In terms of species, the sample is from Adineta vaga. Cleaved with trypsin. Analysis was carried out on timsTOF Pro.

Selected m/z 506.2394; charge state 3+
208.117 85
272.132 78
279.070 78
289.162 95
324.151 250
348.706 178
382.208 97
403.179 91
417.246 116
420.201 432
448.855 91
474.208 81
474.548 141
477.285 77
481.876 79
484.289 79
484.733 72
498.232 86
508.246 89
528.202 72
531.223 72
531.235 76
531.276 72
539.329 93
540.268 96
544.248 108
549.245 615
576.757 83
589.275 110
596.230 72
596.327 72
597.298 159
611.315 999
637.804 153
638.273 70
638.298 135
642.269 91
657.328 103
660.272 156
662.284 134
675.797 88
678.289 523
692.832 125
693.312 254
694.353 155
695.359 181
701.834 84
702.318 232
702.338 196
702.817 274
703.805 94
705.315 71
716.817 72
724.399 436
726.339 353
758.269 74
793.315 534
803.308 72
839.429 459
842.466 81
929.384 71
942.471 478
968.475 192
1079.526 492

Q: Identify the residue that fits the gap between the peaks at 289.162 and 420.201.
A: The match is methionine (M): gap 131.039, residue mass 131.040.

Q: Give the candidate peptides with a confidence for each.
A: LERPDLDEEMNR (very high, 99%)

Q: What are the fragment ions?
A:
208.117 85 ?
272.132 78 y2-NH3
279.070 78 ?
289.162 95 y2
324.151 250 ?
348.706 178 ?
382.208 97 b3-NH3
403.179 91 y3-NH3
417.246 116 ?
420.201 432 y3
448.855 91 ?
474.208 81 ?
474.548 141 ?
477.285 77 ?
481.876 79 ?
484.289 79 ?
484.733 72 b8++
498.232 86 ERPD internal
508.246 89 ?
528.202 72 ?
531.223 72 ?
531.235 76 y4-H2O
531.276 72 ?
539.329 93 ?
540.268 96 ?
544.248 108 ?
549.245 615 y4
576.757 83 ?
589.275 110 ?
596.230 72 ?
596.327 72 ?
597.298 159 ?
611.315 999 b5
637.804 153 y10++
638.273 70 ?
638.298 135 ?
642.269 91 ?
657.328 103 ?
660.272 156 y5-H2O
662.284 134 ?
675.797 88 ?
678.289 523 y5
692.832 125 ?
693.312 254 y11-H2O++
694.353 155 ?
695.359 181 ?
701.834 84 ?
702.318 232 y11++
702.338 196 ?
702.817 274 y11++ iso1
703.805 94 ?
705.315 71 ?
716.817 72 ?
724.399 436 b6
726.339 353 ?
758.269 74 ?
793.315 534 y6
803.308 72 ?
839.429 459 b7
842.466 81 ?
929.384 71 ?
942.471 478 ?
968.475 192 b8
1079.526 492 ?

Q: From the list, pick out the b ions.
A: b5, b6, b7 and b8.

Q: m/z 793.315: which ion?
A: The peak at m/z 793.315 comes from y6, that is, the last 6 residues (DEEMNR), charge 1+.